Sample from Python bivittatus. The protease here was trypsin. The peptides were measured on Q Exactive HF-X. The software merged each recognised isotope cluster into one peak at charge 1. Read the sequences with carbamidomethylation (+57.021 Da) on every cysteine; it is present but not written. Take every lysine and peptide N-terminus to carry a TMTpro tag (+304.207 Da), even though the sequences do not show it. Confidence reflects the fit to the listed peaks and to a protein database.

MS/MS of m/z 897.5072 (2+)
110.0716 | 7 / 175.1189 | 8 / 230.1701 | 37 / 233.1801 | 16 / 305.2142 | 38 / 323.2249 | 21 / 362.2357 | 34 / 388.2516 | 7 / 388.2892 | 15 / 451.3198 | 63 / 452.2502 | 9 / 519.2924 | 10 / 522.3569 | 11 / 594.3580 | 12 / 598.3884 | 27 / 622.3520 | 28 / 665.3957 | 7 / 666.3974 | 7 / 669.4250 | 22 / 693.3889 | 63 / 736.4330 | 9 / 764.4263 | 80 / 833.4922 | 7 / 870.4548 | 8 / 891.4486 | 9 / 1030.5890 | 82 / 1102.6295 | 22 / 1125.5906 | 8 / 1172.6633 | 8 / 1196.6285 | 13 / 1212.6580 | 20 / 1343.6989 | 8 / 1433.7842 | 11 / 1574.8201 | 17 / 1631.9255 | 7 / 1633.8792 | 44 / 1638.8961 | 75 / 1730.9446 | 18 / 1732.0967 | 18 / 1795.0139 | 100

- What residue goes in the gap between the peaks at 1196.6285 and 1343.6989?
  The interval measures 147.0704 and matches phenylalanine (F), residue mass 147.0684.

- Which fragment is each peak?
  1030.5890 = y6, 764.4263 = b5, 451.3198 = y1, 693.3889 = b4, 305.2142 = cleaved tag, 362.2357 = b1, 622.3520 = b3, 598.3884 = y2, 669.4250 = y3, 1196.6285 = b9, 594.3580 = a3, 736.4330 = a5, 1172.6633 = y8, 1125.5906 = b8, 1343.6989 = b10, 665.3957 = a4

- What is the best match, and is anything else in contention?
  GPYAAPTYAFK
Assignment confidence: very strong

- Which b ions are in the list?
  b1, b3, b4, b5, b8, b9 and b10.